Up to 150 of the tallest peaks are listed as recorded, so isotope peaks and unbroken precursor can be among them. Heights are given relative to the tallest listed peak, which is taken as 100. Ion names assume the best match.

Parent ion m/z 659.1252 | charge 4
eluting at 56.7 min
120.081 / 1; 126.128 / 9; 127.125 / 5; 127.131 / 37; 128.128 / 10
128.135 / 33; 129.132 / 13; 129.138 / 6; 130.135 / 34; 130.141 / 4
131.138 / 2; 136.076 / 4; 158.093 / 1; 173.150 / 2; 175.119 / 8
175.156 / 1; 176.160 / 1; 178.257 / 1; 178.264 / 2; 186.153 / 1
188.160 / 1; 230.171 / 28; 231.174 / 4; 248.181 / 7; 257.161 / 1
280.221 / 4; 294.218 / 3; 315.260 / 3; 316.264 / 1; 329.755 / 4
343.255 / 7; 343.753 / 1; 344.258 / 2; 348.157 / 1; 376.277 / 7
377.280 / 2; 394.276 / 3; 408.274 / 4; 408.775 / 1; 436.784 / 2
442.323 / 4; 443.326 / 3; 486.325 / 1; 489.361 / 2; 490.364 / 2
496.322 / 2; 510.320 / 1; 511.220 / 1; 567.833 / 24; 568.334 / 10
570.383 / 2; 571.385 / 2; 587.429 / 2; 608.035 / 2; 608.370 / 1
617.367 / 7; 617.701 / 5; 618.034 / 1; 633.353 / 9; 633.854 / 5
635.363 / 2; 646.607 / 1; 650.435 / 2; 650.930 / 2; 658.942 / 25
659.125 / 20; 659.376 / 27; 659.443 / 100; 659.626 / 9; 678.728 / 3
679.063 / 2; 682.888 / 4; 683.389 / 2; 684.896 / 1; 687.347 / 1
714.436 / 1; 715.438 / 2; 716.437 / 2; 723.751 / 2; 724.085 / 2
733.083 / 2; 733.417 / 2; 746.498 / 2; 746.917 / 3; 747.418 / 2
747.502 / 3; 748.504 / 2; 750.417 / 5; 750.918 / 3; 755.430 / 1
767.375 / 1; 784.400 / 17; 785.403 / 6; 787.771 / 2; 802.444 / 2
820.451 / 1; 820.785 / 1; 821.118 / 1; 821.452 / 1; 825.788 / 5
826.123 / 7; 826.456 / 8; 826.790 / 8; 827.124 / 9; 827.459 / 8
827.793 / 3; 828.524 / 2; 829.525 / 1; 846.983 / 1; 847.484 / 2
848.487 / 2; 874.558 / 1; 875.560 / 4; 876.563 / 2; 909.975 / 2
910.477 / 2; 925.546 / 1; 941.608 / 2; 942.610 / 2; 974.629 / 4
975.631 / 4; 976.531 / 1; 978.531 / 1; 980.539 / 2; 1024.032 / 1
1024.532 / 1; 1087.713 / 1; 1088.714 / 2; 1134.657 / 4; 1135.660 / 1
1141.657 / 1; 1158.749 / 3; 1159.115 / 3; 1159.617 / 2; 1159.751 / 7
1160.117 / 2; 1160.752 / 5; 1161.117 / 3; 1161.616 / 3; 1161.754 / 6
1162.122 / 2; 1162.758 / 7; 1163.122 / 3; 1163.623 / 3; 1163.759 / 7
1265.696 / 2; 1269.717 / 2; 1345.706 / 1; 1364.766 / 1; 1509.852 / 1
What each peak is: 127.131: reporter; 130.135: reporter; 128.135: reporter; 230.171: intact tag; 659.376: precursor++++ iso1; 567.833: b6++; 659.125: precursor++++; 784.400: y6; 129.132: reporter; 568.334: b6++ iso1; 128.128: reporter; 126.128: reporter; 659.626: precursor++++ iso2; 633.353: b7++; 175.119: y1; 617.367: b10+++; 129.138: reporter; 785.403: y6 iso1; 750.417: y10++; 127.125: reporter; 617.701: b10+++ iso1; 633.854: b7++ iso1; 408.274: b3++; 130.141: reporter; 1134.657: b6; 682.888: b8++; 136.076: imm(Y); 231.174: intact tag iso1; 750.918: y10++ iso1; 746.917: b9++; 294.218: b1++; 678.728: b12+++; 679.063: b12+++ iso1; 436.784: b4++; 909.975: y13++; 683.389: b8++ iso1; 1265.696: b7; 733.417: b13+++ iso1; 747.418: b9++ iso1; 1269.717: y8; 733.083: b13+++; 716.437: int(MVQK(tmt)); 910.477: y13++ iso1; 131.138: reporter; 635.363: y8++; 587.429: b1; 1135.660: b6 iso1; 120.081: imm(F); 1024.532: y15++ iso1; 1024.032: y15++; 1364.766: b8; 158.093: y1-NH3; 1141.657: y7; 348.157: int(PSY); 257.161: y2-NH3; 687.347: y5; 767.375: y6-NH3; 925.546: b10++; 510.320: b5++; 684.896: y9++; 511.220: int(PSYY); 408.775: b3++ iso1; 618.034: b10+++ iso2
Interpretation: (tmt)-K(tmt)VEGFDMVQK(tmt)PSYYVR, very strong, 99%
Monoisotopic mass: 2632.4656 Da
Precursor error: +2.3 ppm
Share of listed intensity explained: 53%
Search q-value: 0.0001
Neutral mass: 2632.472 Da
Residues whose order the peaks leave open: V2-E3, Y14-V15
Likely also present: (tmt)-LVQGSILK(tmt) [z=2] - 376.277: y1; 442.323: b2; 489.361: y2; 570.383: b3; 714.436: b5; 746.498: y5; 874.558: y6

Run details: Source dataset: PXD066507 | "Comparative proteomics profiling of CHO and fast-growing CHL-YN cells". Taxonomy: Cricetulus griseus. Sample conditions: tmt channels: CHO-K1-IgG cells, CHL-YN-IgG cells, lung tissue (triplicates); fraction: 24. The protein sample was treated with trypsin for digestion. MS2 spectra: HCD, acquired on Orbitrap Fusion Lumos.